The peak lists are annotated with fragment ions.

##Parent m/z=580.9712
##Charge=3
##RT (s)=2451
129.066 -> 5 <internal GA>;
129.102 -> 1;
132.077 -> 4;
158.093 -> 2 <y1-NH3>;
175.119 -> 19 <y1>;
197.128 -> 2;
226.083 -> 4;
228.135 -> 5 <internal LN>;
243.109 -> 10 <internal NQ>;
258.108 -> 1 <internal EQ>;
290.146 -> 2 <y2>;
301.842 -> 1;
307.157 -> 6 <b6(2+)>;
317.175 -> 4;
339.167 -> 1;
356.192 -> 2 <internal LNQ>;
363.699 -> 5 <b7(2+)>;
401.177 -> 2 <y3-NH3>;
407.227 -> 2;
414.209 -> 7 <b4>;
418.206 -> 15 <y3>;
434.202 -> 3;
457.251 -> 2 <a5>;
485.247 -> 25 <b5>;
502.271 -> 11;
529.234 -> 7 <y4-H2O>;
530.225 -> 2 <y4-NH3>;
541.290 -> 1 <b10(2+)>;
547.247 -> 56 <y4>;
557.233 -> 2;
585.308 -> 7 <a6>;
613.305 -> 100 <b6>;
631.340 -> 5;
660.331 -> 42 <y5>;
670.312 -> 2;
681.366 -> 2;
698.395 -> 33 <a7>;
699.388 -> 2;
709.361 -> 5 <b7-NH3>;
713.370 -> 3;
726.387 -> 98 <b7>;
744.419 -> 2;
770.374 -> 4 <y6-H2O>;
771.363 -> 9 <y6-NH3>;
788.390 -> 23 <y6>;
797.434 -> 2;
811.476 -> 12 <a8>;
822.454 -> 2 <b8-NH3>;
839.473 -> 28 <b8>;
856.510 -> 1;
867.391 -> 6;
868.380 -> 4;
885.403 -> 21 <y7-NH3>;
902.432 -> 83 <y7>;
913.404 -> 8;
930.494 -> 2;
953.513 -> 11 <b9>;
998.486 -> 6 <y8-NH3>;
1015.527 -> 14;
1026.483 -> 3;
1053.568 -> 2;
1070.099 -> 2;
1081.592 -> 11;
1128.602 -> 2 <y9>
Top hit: RAEGAQLLNQIEQDR 99%
Modified residues: none
Precursor error: +0.2 ppm
Share of listed intensity explained: 86%
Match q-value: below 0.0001
Protein's organism: Sordaria macrospora
Neutral mass: 1739.892 Da
Order taken from the database: R1-G4

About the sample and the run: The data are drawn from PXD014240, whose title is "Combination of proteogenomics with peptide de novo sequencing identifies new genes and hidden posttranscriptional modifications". The sample material stems from Sordaria macrospora. The protease here was trypsin.